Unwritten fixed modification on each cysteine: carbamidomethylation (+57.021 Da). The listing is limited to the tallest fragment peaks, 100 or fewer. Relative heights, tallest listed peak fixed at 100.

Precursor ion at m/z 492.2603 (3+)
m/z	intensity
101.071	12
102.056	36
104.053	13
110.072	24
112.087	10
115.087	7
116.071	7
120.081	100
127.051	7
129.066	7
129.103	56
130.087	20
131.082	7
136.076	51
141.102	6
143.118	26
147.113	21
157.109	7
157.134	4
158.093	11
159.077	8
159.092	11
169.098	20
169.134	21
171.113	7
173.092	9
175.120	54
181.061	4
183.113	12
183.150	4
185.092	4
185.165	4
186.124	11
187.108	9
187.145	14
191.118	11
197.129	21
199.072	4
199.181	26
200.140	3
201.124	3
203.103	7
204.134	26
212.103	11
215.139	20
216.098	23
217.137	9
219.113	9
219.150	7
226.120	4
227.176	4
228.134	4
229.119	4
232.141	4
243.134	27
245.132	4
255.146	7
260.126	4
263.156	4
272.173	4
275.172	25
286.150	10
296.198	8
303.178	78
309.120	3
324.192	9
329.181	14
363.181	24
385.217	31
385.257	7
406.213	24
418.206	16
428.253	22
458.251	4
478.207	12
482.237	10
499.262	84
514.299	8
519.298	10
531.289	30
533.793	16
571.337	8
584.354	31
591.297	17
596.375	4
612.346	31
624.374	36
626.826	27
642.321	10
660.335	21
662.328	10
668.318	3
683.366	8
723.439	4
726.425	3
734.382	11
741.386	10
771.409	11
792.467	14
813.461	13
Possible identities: {"RLDNLESQIMAGK": 0.99}
Intensity explained: 31%; Cleavages seen: 9 of 12; Species: Neurospora crassa; Precursor neutral mass: 1473.759 Da
Fragment ions:
499.262	b4
129.103	y1-H2O
102.056	imm E
612.346	b5
385.217	b3
584.354	a5
204.134	y2
275.172	y3
406.213	y4
147.113	y1
130.087	y1-NH3
329.181	internal SQI
104.053	imm M
101.071	imm Q
186.124	y2-H2O
734.382	y7
112.087	imm R-NH3
741.386	b6
519.298	y5
482.237	b4-NH3
187.108	y2-NH3

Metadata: The material is from Neurospora crassa. Sample conditions: strain: FGSC 2489; genotype: wild type; medium: Vogel's salts, pre-grown on 2% sucrose; treatment: cellobiose; dose: 0.5%; time: 2 minute. The digesting enzyme was trypsin. MS instrument: Q Exactive.